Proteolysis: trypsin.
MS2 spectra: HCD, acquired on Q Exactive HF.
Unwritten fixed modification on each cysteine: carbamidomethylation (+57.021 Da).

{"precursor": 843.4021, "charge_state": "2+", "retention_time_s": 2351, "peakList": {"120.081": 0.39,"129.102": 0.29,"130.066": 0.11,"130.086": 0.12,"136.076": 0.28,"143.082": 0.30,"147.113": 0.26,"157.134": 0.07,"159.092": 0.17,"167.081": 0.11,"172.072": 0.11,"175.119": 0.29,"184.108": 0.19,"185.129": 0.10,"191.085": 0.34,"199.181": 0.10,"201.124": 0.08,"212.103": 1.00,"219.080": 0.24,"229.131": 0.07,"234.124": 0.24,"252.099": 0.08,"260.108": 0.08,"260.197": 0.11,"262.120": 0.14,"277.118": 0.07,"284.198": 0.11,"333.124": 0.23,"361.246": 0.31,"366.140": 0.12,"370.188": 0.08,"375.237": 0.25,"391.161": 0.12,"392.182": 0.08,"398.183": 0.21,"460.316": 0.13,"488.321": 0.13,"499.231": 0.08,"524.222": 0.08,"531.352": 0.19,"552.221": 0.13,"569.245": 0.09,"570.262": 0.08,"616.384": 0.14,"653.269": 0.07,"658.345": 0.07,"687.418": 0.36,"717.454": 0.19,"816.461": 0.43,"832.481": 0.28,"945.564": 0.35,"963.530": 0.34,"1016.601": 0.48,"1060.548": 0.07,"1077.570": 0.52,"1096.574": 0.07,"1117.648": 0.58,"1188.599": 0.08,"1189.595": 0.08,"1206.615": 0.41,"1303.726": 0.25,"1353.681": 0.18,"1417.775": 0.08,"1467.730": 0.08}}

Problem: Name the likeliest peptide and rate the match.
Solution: SMNFQ[Deamidated]NFEAQISLR
P(correct): 0.99

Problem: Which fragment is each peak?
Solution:
1077.57	y9
816.46	y7
1206.62	y10
120.08	imm F
687.42	y6
963.53	y8
191.09	a2
175.12	y1
375.24	y3
219.08	b2
333.12	b3
1353.68	y11
616.38	y5
488.32	y4
391.16	internal NFQ[Deamidated]
1189.60	y10-NH3
1188.60	y10-H2O
1467.73	y12
1060.55	y9-NH3

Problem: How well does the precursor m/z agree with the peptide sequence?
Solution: +1.0 ppm, based on a calculated m/z of 843.4012.

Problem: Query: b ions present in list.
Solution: b2 and b3.

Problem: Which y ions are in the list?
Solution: y1, y3, y4, y5, y6, y7, y8, y9, y10, y11 and y12.

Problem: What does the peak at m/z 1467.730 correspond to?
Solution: m/z 1467.730 = y12; the last 12 residues (NFQNFEAQISLR), charge 1+.